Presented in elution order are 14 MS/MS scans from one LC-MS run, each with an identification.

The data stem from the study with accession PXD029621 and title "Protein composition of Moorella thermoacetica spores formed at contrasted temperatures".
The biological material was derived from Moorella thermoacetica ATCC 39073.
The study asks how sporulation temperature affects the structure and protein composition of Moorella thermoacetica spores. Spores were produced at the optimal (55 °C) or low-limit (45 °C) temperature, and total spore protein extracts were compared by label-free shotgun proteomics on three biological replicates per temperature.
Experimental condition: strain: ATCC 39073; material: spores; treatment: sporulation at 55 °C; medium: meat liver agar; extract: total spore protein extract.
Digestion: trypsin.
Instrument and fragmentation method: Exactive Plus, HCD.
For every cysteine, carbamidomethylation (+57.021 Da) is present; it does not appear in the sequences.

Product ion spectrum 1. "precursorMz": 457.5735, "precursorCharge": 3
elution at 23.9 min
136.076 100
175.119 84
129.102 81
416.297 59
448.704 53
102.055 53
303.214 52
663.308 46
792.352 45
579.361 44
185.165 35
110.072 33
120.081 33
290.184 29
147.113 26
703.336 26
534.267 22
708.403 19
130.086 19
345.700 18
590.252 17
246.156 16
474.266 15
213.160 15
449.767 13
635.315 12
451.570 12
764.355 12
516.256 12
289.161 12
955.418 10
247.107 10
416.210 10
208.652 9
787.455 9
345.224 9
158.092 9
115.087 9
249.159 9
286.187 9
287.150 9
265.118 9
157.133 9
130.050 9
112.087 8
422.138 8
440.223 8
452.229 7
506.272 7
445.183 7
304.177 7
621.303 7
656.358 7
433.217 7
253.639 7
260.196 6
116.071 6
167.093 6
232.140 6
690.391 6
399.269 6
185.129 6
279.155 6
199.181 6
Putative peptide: FRETEEYIKR [high]
PTMs: none | Elemental formula: C61H95N17O19 | Calculated monoisotopic mass: 1369.6990 Da | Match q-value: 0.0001
Matched peaks: 175.119: y1 | 303.214: y2 | 416.297: y3 | 208.652: y3 2+ | 579.361: y4 | 290.184: y4 2+ | 708.403: y5 | 304.177: b2 | 433.217: b3 | 534.267: b4 | 663.308: b5 | 792.352: b6 | 955.418: b7 | 158.092: y1-NH3 | 286.187: y2-NH3 | 399.269: y3-NH3 | 690.391: y5-H2O | 345.700: y5-H2O 2+ | 287.150: b2-NH3 | 516.256: b4-H2O | 506.272: a4 | 635.315: a5 | 764.355: a6 | 451.570: p-H2O 3+ | 102.055: imm. E | 112.087: imm. R-NH3 | 120.081: imm. F | 136.076: imm. Y

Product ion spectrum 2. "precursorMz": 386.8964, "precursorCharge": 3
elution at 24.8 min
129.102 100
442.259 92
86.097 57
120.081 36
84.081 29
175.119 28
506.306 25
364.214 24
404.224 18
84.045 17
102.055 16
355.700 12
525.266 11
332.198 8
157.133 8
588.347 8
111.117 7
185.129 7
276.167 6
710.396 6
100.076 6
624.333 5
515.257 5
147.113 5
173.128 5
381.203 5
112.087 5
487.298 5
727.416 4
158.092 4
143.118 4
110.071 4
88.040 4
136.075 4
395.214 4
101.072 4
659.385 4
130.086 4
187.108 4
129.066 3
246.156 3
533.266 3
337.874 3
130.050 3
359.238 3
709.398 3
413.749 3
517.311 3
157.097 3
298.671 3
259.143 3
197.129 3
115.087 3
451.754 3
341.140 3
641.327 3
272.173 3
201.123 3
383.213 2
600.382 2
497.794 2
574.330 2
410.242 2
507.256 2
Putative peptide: FKGVPGRLER [high]
PTMs: none | Elemental formula: C52H87N17O13 | Calculated monoisotopic mass: 1157.6669 Da | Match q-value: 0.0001
Matched peaks: 175.119: y1 | 727.416: y6 | 364.214: y6 2+ | 413.749: y7 2+ | 442.259: y8 2+ | 506.306: y9 2+ | 337.874: y9 3+ | 276.167: b2 | 158.092: y1-NH3 | 710.396: y6-NH3 | 355.700: y6-NH3 2+ | 497.794: y9-NH3 2+ | 259.143: b2-NH3 | 129.102: internal-GV-CO | 157.097: internal-GV | 197.129: internal-VP | 84.045: imm. E-H2O | 84.081: imm. K-NH3 | 86.097: imm. L/I | 102.055: imm. E | 112.087: imm. R-NH3 | 120.081: imm. F

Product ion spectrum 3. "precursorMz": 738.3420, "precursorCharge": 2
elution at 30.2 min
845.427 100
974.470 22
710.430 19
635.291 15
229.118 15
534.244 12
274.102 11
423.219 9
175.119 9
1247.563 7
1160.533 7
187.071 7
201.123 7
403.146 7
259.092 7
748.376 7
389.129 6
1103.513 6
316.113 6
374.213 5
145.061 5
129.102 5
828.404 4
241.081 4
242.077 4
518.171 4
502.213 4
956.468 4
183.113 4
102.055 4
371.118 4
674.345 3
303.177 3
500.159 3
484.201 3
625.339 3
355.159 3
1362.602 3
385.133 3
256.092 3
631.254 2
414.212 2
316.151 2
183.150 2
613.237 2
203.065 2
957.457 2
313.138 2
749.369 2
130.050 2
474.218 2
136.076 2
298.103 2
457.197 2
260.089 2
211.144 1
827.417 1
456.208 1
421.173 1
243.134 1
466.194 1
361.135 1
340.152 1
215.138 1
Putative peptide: LDSGEEPLTCAQR [high]
PTMs: only the fixed ones | Elemental formula: C59H98N18O24S | Calculated monoisotopic mass: 1474.6722 Da | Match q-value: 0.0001
Matched peaks: 175.119: y1 | 303.177: y2 | 374.213: y3 | 534.244: y4 | 635.291: y5 | 748.376: y6 | 845.427: y7 | 423.219: y7 2+ | 974.470: y8 | 1103.513: y9 | 1160.533: y10 | 1247.563: y11 | 1362.602: y12 | 229.118: b2 | 316.151: b3 | 502.213: b5 | 631.254: b6 | 827.417: y7-H2O | 828.404: y7-NH3 | 414.212: y7-H2O 2+ | 956.468: y8-H2O | 355.159: b4-H2O | 484.201: b5-H2O | 201.123: a2 | 474.218: a5 | 145.061: internal-SG | 183.150: internal-PL-CO | 187.071: internal-GE | 203.065: internal-DS | 211.144: internal-PL | 215.138: internal-LT | 241.081: internal-EE-H2O | 242.077: internal-DSG-H2O | 256.092: internal-SGE-H2O | 259.092: internal-EE | 260.089: internal-DSG | 274.102: internal-SGE | 298.103: internal-GEE-H2O | 316.113: internal-GEE | 389.129: internal-DSGE | 403.146: internal-SGEE | 102.055: imm. E

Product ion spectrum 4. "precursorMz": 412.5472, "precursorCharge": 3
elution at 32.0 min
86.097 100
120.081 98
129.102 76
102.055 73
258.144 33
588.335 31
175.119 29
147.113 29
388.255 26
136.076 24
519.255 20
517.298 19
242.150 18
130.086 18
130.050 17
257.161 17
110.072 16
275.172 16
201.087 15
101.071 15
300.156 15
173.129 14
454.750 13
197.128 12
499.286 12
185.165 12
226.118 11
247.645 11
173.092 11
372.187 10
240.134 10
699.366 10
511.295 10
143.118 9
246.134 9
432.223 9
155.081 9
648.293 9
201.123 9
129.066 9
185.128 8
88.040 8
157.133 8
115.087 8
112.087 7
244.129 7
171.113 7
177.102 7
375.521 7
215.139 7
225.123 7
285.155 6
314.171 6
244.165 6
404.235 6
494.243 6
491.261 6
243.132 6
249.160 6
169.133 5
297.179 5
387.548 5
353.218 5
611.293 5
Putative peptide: DKAGFEAELQK [high]
PTMs: none | Elemental formula: C54H86N14O19 | Calculated monoisotopic mass: 1234.6194 Da | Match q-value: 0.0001
Matched peaks: 147.113: y1 | 275.172: y2 | 388.255: y3 | 517.298: y4 | 588.335: y5 | 244.129: b2 | 372.187: b4 | 519.255: b5 | 648.293: b6 | 129.102: y1-H2O | 130.086: y1-NH3 | 257.161: y2-H2O | 258.144: y2-NH3 | 499.286: y4-H2O | 699.366: y6-H2O | 226.118: b2-H2O | 88.040: a1 | 491.261: a5 | 129.066: internal-AG | 173.092: internal-EA-CO | 201.087: internal-EA | 215.139: internal-EL-CO | 225.123: internal-EL-H2O | 242.150: internal-LQ | 243.132: internal-EL | 314.171: internal-AEL | 86.097: imm. L/I | 101.071: imm. Q | 102.055: imm. E | 120.081: imm. F

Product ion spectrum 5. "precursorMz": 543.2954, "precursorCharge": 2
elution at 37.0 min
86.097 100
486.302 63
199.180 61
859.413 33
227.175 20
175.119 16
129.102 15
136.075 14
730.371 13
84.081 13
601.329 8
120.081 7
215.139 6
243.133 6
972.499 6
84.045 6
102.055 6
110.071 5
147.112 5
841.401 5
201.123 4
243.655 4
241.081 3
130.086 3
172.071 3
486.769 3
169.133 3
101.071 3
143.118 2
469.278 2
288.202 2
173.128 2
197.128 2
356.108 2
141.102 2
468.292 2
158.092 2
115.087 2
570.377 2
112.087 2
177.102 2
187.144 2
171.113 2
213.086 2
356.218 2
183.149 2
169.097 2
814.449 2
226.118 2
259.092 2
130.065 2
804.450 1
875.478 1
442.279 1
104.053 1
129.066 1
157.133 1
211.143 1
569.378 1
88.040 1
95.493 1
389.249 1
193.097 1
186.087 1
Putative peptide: LLEEDPTLR [high]
PTMs: none | Elemental formula: C47H80N12O17 | Calculated monoisotopic mass: 1084.5764 Da | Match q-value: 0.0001
Matched peaks: 175.119: y1 | 288.202: y2 | 389.249: y3 | 486.302: y4 | 243.655: y4 2+ | 601.329: y5 | 730.371: y6 | 859.413: y7 | 972.499: y8 | 227.175: b2 | 356.218: b3 | 158.092: y1-NH3 | 468.292: y4-H2O | 469.278: y4-NH3 | 841.401: y7-H2O | 199.180: a2 | 187.144: internal-TL-CO | 197.128: internal-TL-H2O | 213.086: internal-DP | 215.139: internal-TL | 241.081: internal-EE-H2O | 243.133: internal-LE | 259.092: internal-EE | 84.045: imm. E-H2O | 86.097: imm. L/I | 88.040: imm. D | 102.055: imm. E | 112.087: imm. R-NH3

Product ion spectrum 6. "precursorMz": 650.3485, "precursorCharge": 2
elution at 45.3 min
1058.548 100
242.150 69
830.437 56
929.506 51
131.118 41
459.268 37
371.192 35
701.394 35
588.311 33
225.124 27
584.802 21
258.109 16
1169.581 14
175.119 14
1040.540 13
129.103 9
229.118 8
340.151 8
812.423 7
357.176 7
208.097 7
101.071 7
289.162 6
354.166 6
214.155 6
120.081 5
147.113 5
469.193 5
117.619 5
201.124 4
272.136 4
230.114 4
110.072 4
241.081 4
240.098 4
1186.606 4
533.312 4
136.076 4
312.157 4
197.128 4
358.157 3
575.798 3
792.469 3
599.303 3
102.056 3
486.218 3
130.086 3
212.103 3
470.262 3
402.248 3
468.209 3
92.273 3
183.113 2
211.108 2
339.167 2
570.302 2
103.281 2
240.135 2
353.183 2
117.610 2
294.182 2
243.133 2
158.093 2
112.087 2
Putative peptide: IQEVEIEGLNR [high]
PTMs: none | Elemental formula: C55H94N16O20 | Calculated monoisotopic mass: 1298.6830 Da | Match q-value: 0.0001
Matched peaks: 175.119: y1 | 289.162: y2 | 402.248: y3 | 459.268: y4 | 588.311: y5 | 701.394: y6 | 830.437: y7 | 929.506: y8 | 1058.548: y9 | 1186.606: y10 | 242.150: b2 | 371.192: b3 | 470.262: b4 | 599.303: b5 | 158.093: y1-NH3 | 272.136: y2-NH3 | 570.302: y5-H2O | 812.423: y7-H2O | 1040.540: y9-H2O | 1169.581: y10-NH3 | 584.802: y10-H2O 2+ | 225.124: b2-NH3 | 353.183: b3-H2O | 354.166: b3-NH3 | 214.155: a2 | 201.124: internal-EV-CO | 211.108: internal-EV-H2O | 229.118: internal-EV | 230.114: internal-QE-CO | 240.098: internal-QE-H2O | 243.133: internal-EI | 258.109: internal-QE | 339.167: internal-QEV-H2O | 357.176: internal-QEV | 486.218: internal-QEVE | 101.071: imm. Q | 102.056: imm. E | 112.087: imm. R-NH3

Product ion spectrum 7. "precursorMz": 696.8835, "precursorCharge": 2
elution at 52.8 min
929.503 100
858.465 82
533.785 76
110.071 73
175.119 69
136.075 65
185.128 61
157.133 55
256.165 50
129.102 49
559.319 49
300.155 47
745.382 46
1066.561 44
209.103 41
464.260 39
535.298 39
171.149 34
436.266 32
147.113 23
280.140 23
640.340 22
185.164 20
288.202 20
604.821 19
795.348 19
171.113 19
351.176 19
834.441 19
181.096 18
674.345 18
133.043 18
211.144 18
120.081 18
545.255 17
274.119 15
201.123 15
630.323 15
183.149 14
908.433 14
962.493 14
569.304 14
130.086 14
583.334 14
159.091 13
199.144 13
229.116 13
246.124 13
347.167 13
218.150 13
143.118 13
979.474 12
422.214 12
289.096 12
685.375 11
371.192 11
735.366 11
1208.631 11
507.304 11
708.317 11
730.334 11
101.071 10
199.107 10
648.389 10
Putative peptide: IAAAHALADLVGDR [high]
PTMs: none | Elemental formula: C60H101N19O19 | Calculated monoisotopic mass: 1391.7521 Da | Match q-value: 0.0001
Matched peaks: 175.119: y1 | 347.167: y3 | 559.319: y5 | 674.345: y6 | 745.382: y7 | 858.465: y8 | 929.503: y9 | 1066.561: y10 | 533.785: y10 2+ | 569.304: y11 2+ | 1208.631: y12 | 604.821: y12 2+ | 640.340: y13 2+ | 185.128: b2 | 256.165: b3 | 464.260: b5 | 535.298: b6 | 834.441: b9 | 157.133: a2 | 436.266: a5 | 507.304: a6 | 201.123: internal-DL-CO | 209.103: internal-AH | 229.116: internal-DL | 280.140: internal-AAH | 300.155: internal-LAD | 351.176: internal-AAAH | 371.192: internal-ALAD | 110.071: imm. H

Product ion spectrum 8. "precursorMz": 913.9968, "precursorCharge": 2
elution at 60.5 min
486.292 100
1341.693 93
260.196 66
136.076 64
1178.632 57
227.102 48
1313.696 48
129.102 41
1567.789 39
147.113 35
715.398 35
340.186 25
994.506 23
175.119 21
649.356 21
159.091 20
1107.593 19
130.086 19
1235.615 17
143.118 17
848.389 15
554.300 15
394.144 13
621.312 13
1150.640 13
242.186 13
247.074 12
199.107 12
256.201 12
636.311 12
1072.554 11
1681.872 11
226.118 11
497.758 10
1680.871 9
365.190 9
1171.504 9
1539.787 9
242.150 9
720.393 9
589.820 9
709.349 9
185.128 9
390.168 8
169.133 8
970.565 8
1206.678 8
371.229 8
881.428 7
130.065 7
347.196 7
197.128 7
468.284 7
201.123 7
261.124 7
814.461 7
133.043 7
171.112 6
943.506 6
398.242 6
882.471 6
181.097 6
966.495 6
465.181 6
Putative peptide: [Gln->pyro-Glu]-QQPAGRPYILAYPELK [high]
PTMs: cyclisation to pyroglutamate on the N-terminus | Elemental formula: C86H131N21O23 | Calculated monoisotopic mass: 1825.9727 Da | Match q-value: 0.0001
Matched peaks: 147.113: y1 | 260.196: y2 | 486.292: y4 | 649.356: y5 | 720.393: y6 | 1206.678: y10 | 621.312: b6 | 881.428: b8 | 994.506: b9 | 497.758: b9 2+ | 1107.593: b10 | 554.300: b10 2+ | 1178.632: b11 | 589.820: b11 2+ | 1341.693: b12 | 1567.789: b14 | 1680.871: b15 | 129.102: y1-H2O | 130.086: y1-NH3 | 242.186: y2-H2O | 371.229: y3-H2O | 468.284: y4-H2O | 1150.640: a11 | 1313.696: a12 | 1539.787: a14 | 185.128: internal-LA | 199.107: internal-PE-CO | 226.118: internal-QP | 227.102: internal-PE | 261.124: internal-PY | 340.186: internal-PEL | 390.168: internal-YPE | 136.076: imm. Y | 1681.872: b15 13C
Probable second peptide in the scan: MDFAQYEEVPASIAEK, charge 2, m/z 914.43; its peaks: 247.074: b2 | 394.144: b3 | 465.181: b4 | 715.398: y7 | 814.461: y8 | 943.506: y9 | 1072.554: y10 | 1235.615: y11

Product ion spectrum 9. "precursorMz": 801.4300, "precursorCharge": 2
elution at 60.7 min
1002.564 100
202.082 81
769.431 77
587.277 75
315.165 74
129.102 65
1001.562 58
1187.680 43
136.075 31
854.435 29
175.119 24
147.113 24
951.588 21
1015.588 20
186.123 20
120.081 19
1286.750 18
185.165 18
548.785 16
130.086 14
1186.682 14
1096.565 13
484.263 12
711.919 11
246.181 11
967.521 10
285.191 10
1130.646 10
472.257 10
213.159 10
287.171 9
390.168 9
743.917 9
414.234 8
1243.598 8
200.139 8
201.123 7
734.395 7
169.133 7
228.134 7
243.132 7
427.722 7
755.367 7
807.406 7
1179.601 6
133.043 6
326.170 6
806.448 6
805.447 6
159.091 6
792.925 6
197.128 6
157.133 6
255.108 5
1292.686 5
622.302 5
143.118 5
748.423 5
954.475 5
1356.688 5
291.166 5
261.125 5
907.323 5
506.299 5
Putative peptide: DRTVDPAVLEM[Oxidation]LVK [high]
PTMs: oxidation on M11 | Elemental formula: C69H120N18O23S | Calculated monoisotopic mass: 1600.8494 Da | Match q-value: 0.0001
Matched peaks: 147.113: y1 | 246.181: y2 | 506.299: y4 | 748.423: y6 | 1015.588: y9 | 743.917: y13 2+ | 587.277: b5 | 755.367: b7 | 854.435: b8 | 427.722: b8 2+ | 967.521: b9 | 484.263: b9 2+ | 1096.565: b10 | 548.785: b10 2+ | 1243.598: b11 | 622.302: b11 2+ | 1356.688: b12 | 129.102: y1-H2O | 130.086: y1-NH3 | 951.588: y9-CH4SO | 711.919: y13-CH4SO 2+ | 255.108: b2-NH3 | 1179.601: b11-CH4SO | 1292.686: b12-CH4SO | 769.431: p-CH4SO 2+ | 792.925: p-NH3 2+ | 390.168: internal-LEM[Oxidation]
Probable second peptide in the scan: SNIVGKPVAMMLLAR, charge 2, m/z 800.46; its peaks: 175.119: y1 | 202.082: b2 | 315.165: b3 | 414.234: b4 | 1001.562: y9 | 1186.682: y11

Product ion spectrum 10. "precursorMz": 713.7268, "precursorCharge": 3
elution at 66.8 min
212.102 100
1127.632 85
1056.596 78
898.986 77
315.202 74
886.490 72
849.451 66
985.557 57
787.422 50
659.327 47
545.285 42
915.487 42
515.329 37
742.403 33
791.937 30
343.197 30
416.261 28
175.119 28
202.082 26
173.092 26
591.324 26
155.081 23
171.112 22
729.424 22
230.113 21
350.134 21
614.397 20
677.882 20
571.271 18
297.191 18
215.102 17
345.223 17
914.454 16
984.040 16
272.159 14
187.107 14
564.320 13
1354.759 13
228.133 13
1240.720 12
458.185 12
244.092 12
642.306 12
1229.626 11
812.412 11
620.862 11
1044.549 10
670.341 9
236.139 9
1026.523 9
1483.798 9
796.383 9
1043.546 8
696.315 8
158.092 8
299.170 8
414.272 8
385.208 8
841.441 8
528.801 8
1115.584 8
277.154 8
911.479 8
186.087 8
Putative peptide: ATGIVDVENLAAVVKNPAAMR [high]
PTMs: none | Elemental formula: C92H159N27O29S | Calculated monoisotopic mass: 2138.1518 Da | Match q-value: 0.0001
Matched peaks: 175.119: y1 | 545.285: y5 | 659.327: y6 | 787.422: y7 | 886.490: y8 | 985.557: y9 | 1056.596: y10 | 528.801: y10 2+ | 1127.632: y11 | 564.320: y11 2+ | 1240.720: y12 | 620.862: y12 2+ | 1354.759: y13 | 677.882: y13 2+ | 1483.798: y14 | 742.403: y14 2+ | 791.937: y15 2+ | 849.451: y16 2+ | 898.986: y17 2+ | 984.040: y19 2+ | 173.092: b2 | 230.113: b3 | 343.197: b4 | 158.092: y1-NH3 | 642.306: y6-NH3 | 155.081: b2-H2O | 212.102: b3-H2O | 315.202: a4 | 187.107: internal-VD-CO | 215.102: internal-VD | 228.133: internal-NL | 244.092: internal-EN | 272.159: internal-TGI | 299.170: internal-NLA | 385.208: internal-GIVD | 458.185: internal-DVEN
Probable second peptide in the scan: GIYGEYLINAQGEDVVAGIR, charge 3, m/z 713.04; its peaks: 171.112: b2 | 345.223: y3 | 416.261: y4 | 515.329: y5 | 614.397: y6 | 729.424: y7 | 796.383: b7 | 915.487: y9 | 1043.546: y10

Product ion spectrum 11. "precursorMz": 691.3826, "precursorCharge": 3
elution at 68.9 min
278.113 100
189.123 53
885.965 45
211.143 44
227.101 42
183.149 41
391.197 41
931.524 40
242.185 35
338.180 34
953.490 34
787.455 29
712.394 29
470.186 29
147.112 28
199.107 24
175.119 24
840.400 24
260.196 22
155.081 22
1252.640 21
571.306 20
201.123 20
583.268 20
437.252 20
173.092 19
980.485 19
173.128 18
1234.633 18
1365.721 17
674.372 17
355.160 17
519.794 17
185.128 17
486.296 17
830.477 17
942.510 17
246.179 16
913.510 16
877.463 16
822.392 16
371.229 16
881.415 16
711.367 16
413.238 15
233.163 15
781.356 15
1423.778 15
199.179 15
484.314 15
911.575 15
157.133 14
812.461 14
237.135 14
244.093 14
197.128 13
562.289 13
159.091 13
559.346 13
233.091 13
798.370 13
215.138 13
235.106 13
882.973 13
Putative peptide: YNLKPITTPEQDLKEILG [fairly high]
PTMs: none | Elemental formula: C94H154N22O30 | Calculated monoisotopic mass: 2071.1201 Da | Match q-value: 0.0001
Matched peaks: 189.123: y2 | 559.346: y5 | 787.455: y7 | 571.306: y10 2+ | 278.113: b2 | 391.197: b3 | 830.477: b7 | 931.524: b8 | 885.965: b15 2+ | 942.510: b16 2+ | 413.238: y4-H2O | 812.461: b7-H2O | 913.510: b8-H2O | 355.160: internal-PEQ | 371.229: internal-LKE | 470.186: internal-PEQD | 484.314: internal-LKEI | 583.268: internal-PEQDL | 711.367: internal-PEQDLK

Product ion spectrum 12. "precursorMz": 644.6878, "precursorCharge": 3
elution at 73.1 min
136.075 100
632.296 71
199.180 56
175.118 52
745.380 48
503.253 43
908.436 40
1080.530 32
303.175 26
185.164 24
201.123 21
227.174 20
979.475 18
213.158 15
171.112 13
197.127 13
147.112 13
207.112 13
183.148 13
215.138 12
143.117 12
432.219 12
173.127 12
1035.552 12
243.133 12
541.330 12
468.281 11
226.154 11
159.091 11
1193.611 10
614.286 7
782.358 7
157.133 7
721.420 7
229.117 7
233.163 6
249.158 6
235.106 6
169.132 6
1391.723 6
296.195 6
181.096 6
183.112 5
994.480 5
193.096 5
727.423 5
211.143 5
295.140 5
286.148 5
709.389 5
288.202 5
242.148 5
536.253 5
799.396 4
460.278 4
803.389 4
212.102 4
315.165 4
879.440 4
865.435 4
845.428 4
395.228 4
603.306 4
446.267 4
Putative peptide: IISLNPTITAYLEAEQR [high]
PTMs: none | Elemental formula: C86H142N22O28 | Calculated monoisotopic mass: 1931.0364 Da | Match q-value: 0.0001 | Taxon: Moorella thermoacetica
Matched peaks: 175.118: y1 | 303.175: y2 | 432.219: y3 | 503.253: y4 | 632.296: y5 | 745.380: y6 | 908.436: y7 | 979.475: y8 | 1080.530: y9 | 1193.611: y10 | 1391.723: y12 | 227.174: b2 | 541.330: b5 | 286.148: y2-NH3 | 614.286: y5-H2O | 296.195: b3-H2O | 721.420: b7-H2O | 199.180: a2 | 173.127: internal-IS-CO | 183.112: internal-IS-H2O | 197.127: internal-TI-H2O | 201.123: internal-IS | 207.112: internal-AY-CO | 212.102: internal-NP | 215.138: internal-TI | 235.106: internal-AY | 243.133: internal-LE | 315.165: internal-SLN | 136.075: imm. Y

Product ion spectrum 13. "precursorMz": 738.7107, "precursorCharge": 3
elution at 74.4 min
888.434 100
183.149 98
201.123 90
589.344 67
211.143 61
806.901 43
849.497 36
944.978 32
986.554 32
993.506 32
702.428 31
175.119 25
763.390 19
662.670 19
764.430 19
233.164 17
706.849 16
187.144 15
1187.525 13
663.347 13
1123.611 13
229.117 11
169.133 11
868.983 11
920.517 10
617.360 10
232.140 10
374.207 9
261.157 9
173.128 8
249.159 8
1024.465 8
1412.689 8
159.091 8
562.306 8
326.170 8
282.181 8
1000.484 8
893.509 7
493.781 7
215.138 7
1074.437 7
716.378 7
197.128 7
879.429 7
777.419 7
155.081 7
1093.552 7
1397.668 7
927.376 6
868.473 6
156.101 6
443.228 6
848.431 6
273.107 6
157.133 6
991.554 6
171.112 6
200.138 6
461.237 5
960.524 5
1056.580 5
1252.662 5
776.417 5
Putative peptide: DIPLYSICEHHFLPFLGR [high]
PTMs: only the fixed ones | Elemental formula: C104H152N26O26S | Calculated monoisotopic mass: 2213.1092 Da | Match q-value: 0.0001 | Taxon: Moorella thermoacetica
Matched peaks: 175.119: y1 | 232.140: y2 | 589.344: y5 | 702.428: y6 | 849.497: y7 | 986.554: y8 | 493.781: y8 2+ | 1123.611: y9 | 562.306: y9 2+ | 1252.662: y10 | 1412.689: y11 | 706.849: y11 2+ | 763.390: y12 2+ | 806.901: y13 2+ | 888.434: y14 2+ | 944.978: y15 2+ | 993.506: y16 2+ | 662.670: y16 3+ | 229.117: b2 | 326.170: b3 | 879.429: y14-H2O 2+ | 201.123: a2 | 171.112: internal-LG | 183.149: internal-IP-CO | 211.143: internal-IP | 233.164: internal-FL-CO | 261.157: internal-FL | 374.207: internal-PLY | 461.237: internal-PLYS

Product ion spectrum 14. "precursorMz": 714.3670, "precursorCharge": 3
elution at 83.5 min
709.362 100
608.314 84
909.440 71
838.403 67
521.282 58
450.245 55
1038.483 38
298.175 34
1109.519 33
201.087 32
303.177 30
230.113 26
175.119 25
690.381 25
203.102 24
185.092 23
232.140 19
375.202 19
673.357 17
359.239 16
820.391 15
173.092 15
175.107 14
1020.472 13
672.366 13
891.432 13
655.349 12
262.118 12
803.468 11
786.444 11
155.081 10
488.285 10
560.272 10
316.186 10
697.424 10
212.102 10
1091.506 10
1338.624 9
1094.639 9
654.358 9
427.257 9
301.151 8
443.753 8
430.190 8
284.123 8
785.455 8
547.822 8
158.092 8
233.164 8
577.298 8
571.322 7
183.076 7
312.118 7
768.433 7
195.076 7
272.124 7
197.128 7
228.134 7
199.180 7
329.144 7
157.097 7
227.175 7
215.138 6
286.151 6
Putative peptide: TTLFNLLTQAEAETSAFAGR [high]
PTMs: none | Elemental formula: C94H149N25O32 | Calculated monoisotopic mass: 2140.0800 Da | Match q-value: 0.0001
Matched peaks: 175.119: y1 | 232.140: y2 | 303.177: y3 | 450.245: y4 | 521.282: y5 | 608.314: y6 | 709.362: y7 | 838.403: y8 | 909.440: y9 | 1038.483: y10 | 1109.519: y11 | 1338.624: y13 | 203.102: b2 | 316.186: b3 | 577.298: b5 | 690.381: b6 | 803.468: b7 | 158.092: y1-NH3 | 286.151: y3-NH3 | 820.391: y8-H2O | 891.432: y9-H2O | 1020.472: y10-H2O | 1091.506: y11-H2O | 185.092: b2-H2O | 298.175: b3-H2O | 560.272: b5-NH3 | 672.366: b6-H2O | 673.357: b6-NH3 | 785.455: b7-H2O | 786.444: b7-NH3 | 175.107: a2 | 173.092: internal-AE-CO | 183.076: internal-AE-H2O | 197.128: internal-TL-H2O | 199.180: internal-LL-CO | 201.087: internal-AE | 212.102: internal-TQ-H2O | 215.138: internal-TL | 227.175: internal-LL | 228.134: internal-NL | 230.113: internal-TQ | 262.118: internal-FN | 272.124: internal-AEA | 301.151: internal-TQA | 329.144: internal-QAE | 375.202: internal-LFN | 430.190: internal-TQAE | 488.285: internal-LFNL